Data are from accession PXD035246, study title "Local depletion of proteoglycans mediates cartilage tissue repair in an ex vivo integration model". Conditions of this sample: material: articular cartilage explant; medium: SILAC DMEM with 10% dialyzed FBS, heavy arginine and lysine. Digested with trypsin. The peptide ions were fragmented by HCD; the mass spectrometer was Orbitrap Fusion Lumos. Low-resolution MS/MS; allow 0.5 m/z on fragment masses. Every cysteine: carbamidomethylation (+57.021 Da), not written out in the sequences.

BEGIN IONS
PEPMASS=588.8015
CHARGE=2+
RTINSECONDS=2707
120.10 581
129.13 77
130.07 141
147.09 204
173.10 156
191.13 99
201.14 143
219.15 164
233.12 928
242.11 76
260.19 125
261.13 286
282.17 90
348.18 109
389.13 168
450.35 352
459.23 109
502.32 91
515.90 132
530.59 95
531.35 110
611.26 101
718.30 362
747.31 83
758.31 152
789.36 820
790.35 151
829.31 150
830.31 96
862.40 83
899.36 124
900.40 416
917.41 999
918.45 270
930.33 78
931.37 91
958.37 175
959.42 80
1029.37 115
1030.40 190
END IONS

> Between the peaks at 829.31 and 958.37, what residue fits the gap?
Gap of 129.06 observed, consistent with residue mass 129.04 for glutamate (E).

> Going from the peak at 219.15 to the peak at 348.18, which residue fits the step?
The residue mass of glutamate (E) is 129.04, which matches the gap of 129.03.

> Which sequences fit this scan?
FAEAFESIPR[Label:13C(6)15N(4)] [99%]

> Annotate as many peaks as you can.
958.37  y8
219.15  b2
758.31  y6
829.31  y7
1029.37  y9
348.18  b3
611.26  y5
191.13  a2
830.31  y7 13C
282.17  y2
959.42  y8 13C